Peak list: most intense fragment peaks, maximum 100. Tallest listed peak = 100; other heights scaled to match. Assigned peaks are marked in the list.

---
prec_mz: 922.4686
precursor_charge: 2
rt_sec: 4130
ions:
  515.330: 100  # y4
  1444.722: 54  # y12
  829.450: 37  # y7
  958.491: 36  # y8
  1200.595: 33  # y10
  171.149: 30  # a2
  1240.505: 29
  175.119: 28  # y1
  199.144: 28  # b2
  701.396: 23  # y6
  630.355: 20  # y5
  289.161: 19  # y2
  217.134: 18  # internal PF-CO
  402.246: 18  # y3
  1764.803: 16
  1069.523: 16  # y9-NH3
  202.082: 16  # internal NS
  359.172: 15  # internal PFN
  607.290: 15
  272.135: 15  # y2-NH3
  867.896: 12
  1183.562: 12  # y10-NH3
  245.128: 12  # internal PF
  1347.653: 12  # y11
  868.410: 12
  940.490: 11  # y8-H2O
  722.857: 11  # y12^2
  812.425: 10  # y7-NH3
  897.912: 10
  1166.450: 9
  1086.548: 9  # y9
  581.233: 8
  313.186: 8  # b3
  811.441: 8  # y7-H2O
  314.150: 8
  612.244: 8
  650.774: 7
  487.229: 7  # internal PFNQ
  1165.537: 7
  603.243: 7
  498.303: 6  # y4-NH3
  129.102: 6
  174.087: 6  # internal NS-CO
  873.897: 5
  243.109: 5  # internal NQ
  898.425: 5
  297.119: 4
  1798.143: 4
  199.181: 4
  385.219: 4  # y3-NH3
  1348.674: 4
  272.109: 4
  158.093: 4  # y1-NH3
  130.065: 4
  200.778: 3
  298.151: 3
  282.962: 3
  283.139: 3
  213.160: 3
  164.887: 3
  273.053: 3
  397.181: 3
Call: VVNSPFNQEQADLLNR - 99%
Elemental formula: C79H126N24O27
Calculated mass: 1842.9224 Da
Matched intensity: 75%
Backbone bonds with an ion: 14 of 15
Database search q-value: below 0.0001
Protein's organism: Priestia megaterium
Precursor neutral mass: 1842.923 Da
Order taken from the database: none

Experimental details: Sample from Priestia megaterium NBRC 15308 = ATCC 14581. Experimental condition: strain: NBRC 15308 (ATCC 14581). Digestion: trypsin. Instrument: Q Exactive.